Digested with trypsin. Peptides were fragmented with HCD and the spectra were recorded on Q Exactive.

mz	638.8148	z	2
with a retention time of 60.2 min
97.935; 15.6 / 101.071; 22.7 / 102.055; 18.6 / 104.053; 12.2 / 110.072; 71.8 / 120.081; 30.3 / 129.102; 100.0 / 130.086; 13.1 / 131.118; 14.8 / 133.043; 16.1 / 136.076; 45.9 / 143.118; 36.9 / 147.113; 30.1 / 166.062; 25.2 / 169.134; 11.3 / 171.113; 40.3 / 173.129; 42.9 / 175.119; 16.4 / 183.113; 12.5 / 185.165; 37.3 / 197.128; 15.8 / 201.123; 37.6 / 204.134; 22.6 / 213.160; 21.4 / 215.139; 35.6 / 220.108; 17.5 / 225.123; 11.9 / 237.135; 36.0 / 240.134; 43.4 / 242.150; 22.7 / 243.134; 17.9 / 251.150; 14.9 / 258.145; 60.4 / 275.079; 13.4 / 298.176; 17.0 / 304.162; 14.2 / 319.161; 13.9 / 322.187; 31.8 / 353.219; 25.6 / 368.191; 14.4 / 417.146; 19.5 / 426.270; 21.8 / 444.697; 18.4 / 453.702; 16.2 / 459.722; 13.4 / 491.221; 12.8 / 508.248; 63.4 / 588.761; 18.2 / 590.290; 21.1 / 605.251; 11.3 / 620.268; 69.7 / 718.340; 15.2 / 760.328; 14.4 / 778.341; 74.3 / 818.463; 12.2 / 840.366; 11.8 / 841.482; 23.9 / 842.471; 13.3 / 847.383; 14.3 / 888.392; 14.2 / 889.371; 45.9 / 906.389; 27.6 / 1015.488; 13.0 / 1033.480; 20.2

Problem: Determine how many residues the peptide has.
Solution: Peptide length = 13 residues.

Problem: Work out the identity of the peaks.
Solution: y1 +K = 147.113; y2 +G = 204.134; y3 +D = 319.161; y6 +PGM[Oxidation] = 620.268; y8 +GT = 778.341; y9 +Q = 906.389; y9^2 = 453.702; b2 +GL = 171.113; b3 +S = 258.145; y1-H2O = 129.102; y1-NH3 = 130.086; y8-H2O = 760.328; y9-H2O = 888.392; y9-NH3 = 889.371; y9-H2O^2 = 444.697; b3-H2O = 240.134; b4-H2O = 353.219; a2 = 143.118; PGM[Oxidation]D internal = 417.146; immonium Q = 101.071; immonium M = 104.053

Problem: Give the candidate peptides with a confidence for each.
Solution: GLSIQGTPGM[Oxidation]DGK
Reliability: fairly high, 95%
Other candidates: GLSIQGTP[Oxidation]GMDGK - very low, 5%
The fragments leave the site open.

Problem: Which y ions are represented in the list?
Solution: y1, y2, y3, y6, y8 and y9.

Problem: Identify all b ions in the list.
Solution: b2 and b3.